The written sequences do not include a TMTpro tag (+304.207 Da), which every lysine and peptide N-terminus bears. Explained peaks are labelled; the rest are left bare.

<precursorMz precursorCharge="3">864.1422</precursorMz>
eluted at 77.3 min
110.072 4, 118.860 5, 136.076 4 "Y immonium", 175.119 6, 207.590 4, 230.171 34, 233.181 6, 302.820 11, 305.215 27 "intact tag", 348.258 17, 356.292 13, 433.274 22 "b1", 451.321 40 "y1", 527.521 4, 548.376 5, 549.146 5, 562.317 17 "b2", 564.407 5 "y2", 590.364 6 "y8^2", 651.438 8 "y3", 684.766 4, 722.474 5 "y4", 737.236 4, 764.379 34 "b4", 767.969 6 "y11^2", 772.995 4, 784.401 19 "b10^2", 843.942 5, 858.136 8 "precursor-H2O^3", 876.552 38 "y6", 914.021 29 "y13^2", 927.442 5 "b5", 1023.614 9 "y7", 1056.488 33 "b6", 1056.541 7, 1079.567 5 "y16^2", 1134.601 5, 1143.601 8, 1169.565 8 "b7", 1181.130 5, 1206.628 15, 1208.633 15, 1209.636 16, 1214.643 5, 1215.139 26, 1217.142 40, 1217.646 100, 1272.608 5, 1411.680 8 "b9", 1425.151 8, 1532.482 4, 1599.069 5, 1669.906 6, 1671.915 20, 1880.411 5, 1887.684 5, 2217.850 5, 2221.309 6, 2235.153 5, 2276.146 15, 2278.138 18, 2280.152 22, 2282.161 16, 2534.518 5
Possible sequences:
- QESDYEILERFPGASLK | almost certain
Mods: only the fixed ones; Molecular formula: C104[13C]14H186N24[15N]4O36; Bonds covered: 13 of 16; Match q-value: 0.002; Source protein: Isoleucine--tRNA ligase, cytoplasmic (Iars1, Q8BU30); Position in protein: 269-285; Order taken from the database: S3-D4, L8-E9, P12-G13

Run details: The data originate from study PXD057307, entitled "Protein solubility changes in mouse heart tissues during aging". Sample source (organism): Mus musculus. The sample: material: heart tissue; fraction: 40. Peptides were produced with trypsin as the protease. These are HCD spectra acquired on Q Exactive HF.